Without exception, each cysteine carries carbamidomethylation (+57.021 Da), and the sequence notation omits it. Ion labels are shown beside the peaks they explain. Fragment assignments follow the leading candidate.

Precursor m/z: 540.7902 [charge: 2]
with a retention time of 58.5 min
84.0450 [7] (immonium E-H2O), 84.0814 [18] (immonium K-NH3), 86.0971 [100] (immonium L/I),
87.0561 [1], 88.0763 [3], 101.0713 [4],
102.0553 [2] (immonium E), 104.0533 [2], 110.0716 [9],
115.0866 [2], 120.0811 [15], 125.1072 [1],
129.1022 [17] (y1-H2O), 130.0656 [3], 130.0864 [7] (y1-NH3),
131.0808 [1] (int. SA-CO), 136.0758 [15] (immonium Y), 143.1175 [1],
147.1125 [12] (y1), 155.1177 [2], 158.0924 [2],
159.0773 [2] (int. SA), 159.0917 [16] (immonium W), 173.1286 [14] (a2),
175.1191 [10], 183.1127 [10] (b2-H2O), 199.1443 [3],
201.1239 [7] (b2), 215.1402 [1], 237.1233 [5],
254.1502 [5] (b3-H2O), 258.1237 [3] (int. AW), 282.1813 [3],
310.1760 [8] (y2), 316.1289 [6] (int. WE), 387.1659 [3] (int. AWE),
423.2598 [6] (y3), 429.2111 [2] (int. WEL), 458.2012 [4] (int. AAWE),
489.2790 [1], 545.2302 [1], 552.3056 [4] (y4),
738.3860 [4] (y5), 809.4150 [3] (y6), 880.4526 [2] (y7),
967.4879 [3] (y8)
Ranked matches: {"LSAAWELYK": 0.99}
Explained intensity: 80%
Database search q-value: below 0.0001
Precursor neutral mass: 1079.566 Da

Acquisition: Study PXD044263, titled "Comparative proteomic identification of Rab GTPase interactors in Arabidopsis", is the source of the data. This one is from Arabidopsis thaliana. Conditions of this sample: strain: Col-0; material: roots; treatment: naphthyl acetic acid; dose: 5 µM; time: 3 days after treatment (17 days growth); medium: 0.3x Murashige and Skoog, 1% sucrose, liquid; extract: anti-GFP co-immunoprecipitation of crosslinked microsomes. The digesting enzyme was trypsin. Run on Q Exactive.